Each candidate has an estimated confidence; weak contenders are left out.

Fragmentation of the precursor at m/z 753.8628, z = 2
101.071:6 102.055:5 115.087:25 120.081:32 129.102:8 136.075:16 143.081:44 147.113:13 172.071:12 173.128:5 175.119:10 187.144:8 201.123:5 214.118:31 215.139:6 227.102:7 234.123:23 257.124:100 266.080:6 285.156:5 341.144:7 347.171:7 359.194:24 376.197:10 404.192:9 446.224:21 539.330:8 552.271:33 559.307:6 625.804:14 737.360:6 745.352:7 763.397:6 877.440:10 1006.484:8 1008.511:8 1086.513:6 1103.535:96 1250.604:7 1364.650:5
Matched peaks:
- 147.113: y1
- 359.194: y3
- 446.224: y4
- 559.307: y5
- 763.397: y7
- 877.440: y8
- 1006.484: y9
- 1103.535: y10
- 552.271: y10²⁺
- 1250.604: y11
- 625.804: y11²⁺
- 1364.650: y12
- 143.081: b1
- 257.124: b2
- 404.192: b3
- 129.102: y1-H2O
- 1086.513: y10-NH3
- 115.087: a1
- 376.197: a3
- 745.352: prec-NH3²⁺
- 172.071: int NG
- 173.128: int LS-CO
- 201.123: int LS
- 227.102: int PE
- 341.144: int PEN
- 102.055: imm(E)
- 120.081: imm(F)
Possible sequences:
1. (carb)-VNFPENGFLSPDK	almost certain, 99%
Modifications: carbamylation on the N-terminus
Error: -2.7 ppm
Matched intensity: 79%
Protein's organism: Homo sapiens

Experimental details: Source organism: Homo sapiens. Sample details: material: cell line; strain: 59M. Cleavage enzyme: trypsin. The technique used to fragment the peptides was HCD.